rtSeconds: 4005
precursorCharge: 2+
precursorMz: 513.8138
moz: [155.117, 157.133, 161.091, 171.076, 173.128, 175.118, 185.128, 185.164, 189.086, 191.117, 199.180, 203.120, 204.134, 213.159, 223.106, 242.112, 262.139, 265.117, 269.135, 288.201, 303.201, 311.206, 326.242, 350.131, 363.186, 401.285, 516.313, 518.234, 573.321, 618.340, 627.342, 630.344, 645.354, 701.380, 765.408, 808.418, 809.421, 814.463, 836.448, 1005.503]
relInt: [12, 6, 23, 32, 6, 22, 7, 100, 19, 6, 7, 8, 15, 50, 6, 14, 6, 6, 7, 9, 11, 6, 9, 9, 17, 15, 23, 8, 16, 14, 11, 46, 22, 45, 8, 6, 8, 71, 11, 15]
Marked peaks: 262.14 y2, 363.19 y3, 573.32 y5, 630.34 y6, 701.38 y7, 814.46 y8, 213.16 b2, 326.24 b3, 185.16 a2, 157.13 int LA-CO, 185.13 int LA
First choice: VILAGPLTDK (very strong)
PTMs: none; Formula: C47H83N11O14; Calculated mass: 1025.6121 Da; Matched intensity: 51%; Bond coverage: 6 of 9; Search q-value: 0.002; Protein match: YciI-like protein (NITMOv2_0817, A0A0K2G9H3); Residues whose order the peaks leave open: V1-I2, P6-L7, D9-K10

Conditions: The sample was sourced from Nitrospira marina Nb-295. The sample: strain: Nb-295; material: cells. Protease used: trypsin. The peptides were measured on Q Exactive.